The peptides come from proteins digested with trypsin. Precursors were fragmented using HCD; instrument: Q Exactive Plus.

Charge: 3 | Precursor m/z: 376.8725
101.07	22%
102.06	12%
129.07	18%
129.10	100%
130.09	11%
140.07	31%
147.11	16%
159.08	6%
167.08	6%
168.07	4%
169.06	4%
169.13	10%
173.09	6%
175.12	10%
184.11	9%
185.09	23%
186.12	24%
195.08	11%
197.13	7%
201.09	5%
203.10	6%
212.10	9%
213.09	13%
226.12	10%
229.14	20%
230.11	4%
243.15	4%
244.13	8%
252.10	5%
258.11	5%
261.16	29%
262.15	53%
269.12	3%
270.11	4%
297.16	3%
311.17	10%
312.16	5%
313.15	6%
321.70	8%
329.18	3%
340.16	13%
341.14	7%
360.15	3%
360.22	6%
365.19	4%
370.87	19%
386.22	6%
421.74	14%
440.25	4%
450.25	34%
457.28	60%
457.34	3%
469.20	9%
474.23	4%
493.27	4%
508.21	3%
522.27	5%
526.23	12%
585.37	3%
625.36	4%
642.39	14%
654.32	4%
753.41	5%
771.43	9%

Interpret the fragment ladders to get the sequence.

The precursor m/z of 376.8725 at charge 3+ translates to a neutral mass of 1127.596 Da.

In the y series, reading runs from the C-terminus and begins at water plus a proton (19.018):
y1 147.11: +128.09 = K
y2 261.16: +114.05 = N
y3 360.22: +99.06 = V
y4 457.28: +97.06 = P
y5 585.37: +128.09 = K
y6 642.39: +57.02 = G
y7 771.43: +129.04 = E
The gap from the last y ion to the whole peptide (MH+) is 357.17, which corresponds to a gap, left open

These steps get as far as [357.17]EGKPVNK, leaving the gaps open.

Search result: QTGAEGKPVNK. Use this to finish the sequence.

357.17 Da is QTGA, whose residues add up to 357.165.
Peptide mass: 1127.593 Da (calculated).

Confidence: 0.99
Ions assigned: 129.10 [y1-H2O] | 457.28 [y4] | 450.25 [y9 2+] | 261.16 [y2] | 186.12 [int GK] | 101.07 [a1] | 229.14 [y4 2+] | 370.87 [precursor-H2O 3+] | 129.07 [int GA] | 147.11 [y1] | 642.39 [y6] | 421.74 [y8 2+] | 340.16 [b4-H2O] | 213.09 [b2-NH3] | 526.23 [b6-H2O] | 102.06 [immonium E] | 130.09 [y1-NH3] | 169.13 [int PV-CO] | 311.17 [int PVN] | 212.10 [b2-H2O] | 771.43 [y7] | 469.20 [b5-H2O] | 244.13 [y2-NH3] | 321.70 [y6 2+] | 341.14 [b4-NH3] | 197.13 [int PV] | 360.22 [y3] | 386.22 [y7 2+] | 159.08 [int TG] | 173.09 [int AE-CO] | 258.11 [int GAE] | 201.09 [int AE] | 230.11 [b2] | 654.32 [b7-H2O] | 440.25 [y4-NH3] | 243.15 [y2-H2O] | 625.36 [y6-NH3] | 270.11 [b3-NH3] | 269.12 [b3-H2O] | 585.37 [y5]